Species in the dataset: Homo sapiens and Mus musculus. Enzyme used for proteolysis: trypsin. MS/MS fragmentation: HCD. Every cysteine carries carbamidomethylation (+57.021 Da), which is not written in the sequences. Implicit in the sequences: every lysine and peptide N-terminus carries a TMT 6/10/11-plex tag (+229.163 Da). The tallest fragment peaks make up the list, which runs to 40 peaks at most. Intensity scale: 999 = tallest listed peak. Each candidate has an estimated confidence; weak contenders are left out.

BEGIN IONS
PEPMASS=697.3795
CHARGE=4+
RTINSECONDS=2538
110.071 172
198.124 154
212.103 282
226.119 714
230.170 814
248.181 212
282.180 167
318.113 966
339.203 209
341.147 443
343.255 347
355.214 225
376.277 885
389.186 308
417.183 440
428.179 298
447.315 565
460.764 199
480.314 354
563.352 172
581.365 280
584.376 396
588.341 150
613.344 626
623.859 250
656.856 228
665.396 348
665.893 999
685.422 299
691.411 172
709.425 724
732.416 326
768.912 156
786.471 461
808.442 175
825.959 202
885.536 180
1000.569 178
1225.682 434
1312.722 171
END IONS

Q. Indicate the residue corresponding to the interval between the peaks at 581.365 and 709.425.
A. The match is glutamine (Q): gap 128.060, residue mass 128.059.

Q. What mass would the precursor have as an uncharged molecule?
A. Taking the proton mass 1.00728 off the m/z and then multiplying by 4 gives 2785.489 Da.

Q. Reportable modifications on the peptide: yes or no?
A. No modifications to list.

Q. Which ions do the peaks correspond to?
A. {"110.071": "Imm-H", "198.124": "int(QP-CO)", "212.103": "int(PN)", "226.119": "int(QP)", "230.170": "intact tag", "282.180": "b3-H2O²⁺", "339.203": "int(PQL)", "341.147": "int(PNE)", "343.255": "b1", "355.214": "b4²⁺", "376.277": "y1", "428.179": "int(PNES)", "447.315": "y2", "460.764": "b6²⁺", "480.314": "b2", "563.352": "b3-H2O", "581.365": "b3", "584.376": "y3", "613.344": "y9²⁺", "656.856": "y10²⁺", "685.422": "y4", "691.411": "b4-H2O", "709.425": "b4", "768.912": "y12-NH3²⁺", "786.471": "y5", "825.959": "y13²⁺", "885.536": "y6", "1000.569": "y7", "1225.682": "y9", "1312.722": "y10"}

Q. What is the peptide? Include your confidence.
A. IHTQPNESPQLSPQDVTTHAK
Confidence in the match: 99%
Other candidates: none in contention

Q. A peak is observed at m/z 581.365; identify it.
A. The peak at m/z 581.365 is b3: the first 3 residues (IHT), charge 1+.